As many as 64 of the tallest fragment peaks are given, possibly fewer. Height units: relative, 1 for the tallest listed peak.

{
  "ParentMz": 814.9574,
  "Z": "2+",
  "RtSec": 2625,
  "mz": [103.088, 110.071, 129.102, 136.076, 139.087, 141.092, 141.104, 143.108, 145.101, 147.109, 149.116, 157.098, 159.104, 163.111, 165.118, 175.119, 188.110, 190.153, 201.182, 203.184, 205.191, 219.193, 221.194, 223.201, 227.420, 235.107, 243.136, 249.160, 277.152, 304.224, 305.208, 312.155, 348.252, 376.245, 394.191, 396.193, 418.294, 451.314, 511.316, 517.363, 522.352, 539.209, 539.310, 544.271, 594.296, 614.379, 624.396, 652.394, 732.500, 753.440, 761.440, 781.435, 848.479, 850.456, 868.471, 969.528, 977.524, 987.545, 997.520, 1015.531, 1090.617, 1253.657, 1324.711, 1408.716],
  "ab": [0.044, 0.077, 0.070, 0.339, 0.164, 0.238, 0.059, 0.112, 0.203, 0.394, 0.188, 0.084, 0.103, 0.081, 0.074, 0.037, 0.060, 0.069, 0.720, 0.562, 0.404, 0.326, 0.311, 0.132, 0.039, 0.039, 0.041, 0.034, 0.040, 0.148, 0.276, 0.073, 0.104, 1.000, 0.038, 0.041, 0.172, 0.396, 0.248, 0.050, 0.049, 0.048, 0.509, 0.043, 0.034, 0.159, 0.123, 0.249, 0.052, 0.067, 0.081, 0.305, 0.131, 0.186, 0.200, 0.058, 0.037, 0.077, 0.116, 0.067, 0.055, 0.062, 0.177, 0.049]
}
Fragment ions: y1 +K(+304.21) = 451.314, y2 +Y = 614.379, y3 +F = 761.440, y4 +S = 848.479, y5 +E = 977.524, y6 +L = 1090.617, y7 +Y = 1253.657, b1 +(+304.21)-A = 376.245, b2 +Y = 539.310, b3 +L = 652.394, b4 +E = 781.435, b5 +S = 868.471, b6 +F = 1015.531, b5-H2O = 850.456, b6-H2O = 997.520, a1 = 348.252, a2 = 511.316, a3 = 624.396, a4 = 753.440, a6 = 987.545, int SF = 235.107, int YL-CO = 249.160, int YL = 277.152, immonium Y = 136.076, whole tag = 305.208
Candidates:
* (+304.21)-AYLESFYK(+304.21) (confidence 99%)
Chemical formula: C64[13C]14H117N15[15N]2O20; Share of listed intensity explained: 47%; From protein: ATPase H+ transporting V0 subunit d1 (ATP6V0D1, A0A8C2R887); Taxon: Capra hircus; Measured neutral mass: 1627.900 Da

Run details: The sample originates from Capra hircus. Experimental condition: strain: Anhui white goat; material: ovary; itraq mix: prepubertal and pubertal ovaries. Protein digestion was performed with trypsin. Data were collected on Q Exactive HF.